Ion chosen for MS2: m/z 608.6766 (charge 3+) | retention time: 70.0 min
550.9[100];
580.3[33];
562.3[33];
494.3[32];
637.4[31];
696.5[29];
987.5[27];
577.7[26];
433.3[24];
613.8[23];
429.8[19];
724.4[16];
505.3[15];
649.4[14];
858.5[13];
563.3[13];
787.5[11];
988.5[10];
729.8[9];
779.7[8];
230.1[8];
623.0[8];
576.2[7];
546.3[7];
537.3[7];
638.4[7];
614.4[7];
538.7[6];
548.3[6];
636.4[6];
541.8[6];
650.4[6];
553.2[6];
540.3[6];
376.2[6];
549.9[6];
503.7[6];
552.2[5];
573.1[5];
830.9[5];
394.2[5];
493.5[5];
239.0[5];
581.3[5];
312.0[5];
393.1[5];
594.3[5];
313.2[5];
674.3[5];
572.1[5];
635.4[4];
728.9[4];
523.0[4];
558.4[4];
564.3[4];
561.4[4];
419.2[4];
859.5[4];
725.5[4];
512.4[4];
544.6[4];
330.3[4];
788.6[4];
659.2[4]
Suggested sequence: [+229.1629]-SLDELAELSGFK[+229.1629]G (confidence 0.99)
Mods: a TMT 6/10/11-plex tag on the N-terminus and a TMT 6/10/11-plex tag on K12
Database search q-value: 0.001
Organism: Pelagomonas calceolata
Peaks accounted for: b(8)^2+ 550.9, y(3) 580.3, y(3)-H2O 562.3, b(7)^2+ 494.3, y(4) 637.4, b(11)^2+ 696.5, b(7) 987.5, y(2) 433.3, b(10)-H2O^2+ 613.8, b(6)^2+ 429.8, y(5) 724.4, b(6) 858.5, b(5) 787.5, b(7) 13C 988.5, b(10)^2+ 623.0, y(4) 13C 638.4, y(3) 13C 581.3, b(9)^2+ 594.3, b(4) 674.3, b(6) 13C 859.5, y(5) 13C 725.5, b(5) 13C 788.6

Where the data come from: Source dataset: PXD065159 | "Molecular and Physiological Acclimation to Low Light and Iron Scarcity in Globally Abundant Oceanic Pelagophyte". Sample origin: Pelagomonas calceolata. Experimental condition: strain: CCMP1756; material: cells; medium: Aquil synthetic seawater; mixed conditions: iron replete, deplete and resupply at high and low light, day and night, plus pooled reference; fraction: 3. The proteins had been digested by trypsin. Fragmentation was carried out by CID, with LTQ Orbitrap Velos as the instrument. Low-resolution MS/MS; allow 0.5 m/z on fragment masses.